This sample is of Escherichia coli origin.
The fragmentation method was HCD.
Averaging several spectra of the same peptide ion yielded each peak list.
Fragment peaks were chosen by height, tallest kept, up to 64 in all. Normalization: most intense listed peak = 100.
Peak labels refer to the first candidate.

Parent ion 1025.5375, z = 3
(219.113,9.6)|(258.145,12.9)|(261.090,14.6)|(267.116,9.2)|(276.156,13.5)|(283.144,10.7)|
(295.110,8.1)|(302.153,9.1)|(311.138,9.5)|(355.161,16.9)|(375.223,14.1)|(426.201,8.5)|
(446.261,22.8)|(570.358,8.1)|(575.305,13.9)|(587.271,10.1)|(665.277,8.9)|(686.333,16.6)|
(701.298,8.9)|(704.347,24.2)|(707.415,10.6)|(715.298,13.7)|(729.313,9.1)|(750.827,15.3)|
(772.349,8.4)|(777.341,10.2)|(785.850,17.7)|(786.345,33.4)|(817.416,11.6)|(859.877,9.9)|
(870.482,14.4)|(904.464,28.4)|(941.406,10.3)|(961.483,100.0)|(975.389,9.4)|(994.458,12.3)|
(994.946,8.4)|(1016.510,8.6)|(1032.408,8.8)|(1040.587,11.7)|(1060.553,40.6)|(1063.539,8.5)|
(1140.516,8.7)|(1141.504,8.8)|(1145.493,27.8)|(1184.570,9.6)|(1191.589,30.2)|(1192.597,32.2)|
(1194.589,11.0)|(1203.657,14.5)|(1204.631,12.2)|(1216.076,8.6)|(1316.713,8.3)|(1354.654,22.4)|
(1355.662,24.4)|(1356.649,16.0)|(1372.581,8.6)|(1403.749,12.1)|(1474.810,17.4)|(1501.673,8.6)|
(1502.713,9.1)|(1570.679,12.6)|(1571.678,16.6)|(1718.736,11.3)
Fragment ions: 570.358: y6 | 707.415: y7 +H | 870.482: y8 +Y | 1040.587: y10 +AV | 1203.657: y11 +Y | 1316.713: y12 +L | 1403.749: y13 +S | 1474.810: y14 +A | 1355.662: b13-H2O | 1356.649: b13-NH3
Putative peptide: AN[+0.9840]SNIC[+57.0215]TSQVLLANIASLYAVYHGPVGLK
Confidence in the match: uncertain
Runners-up: ANSN[+0.9840]IC[+57.0215]TSQVLLANIASLYAVYHGPVGLK - outside chance; ANSNIC[+57.0215]TSQVLLAN[+0.9840]IASLYAVYHGPVGLK - outside chance
Taxon: Escherichia coli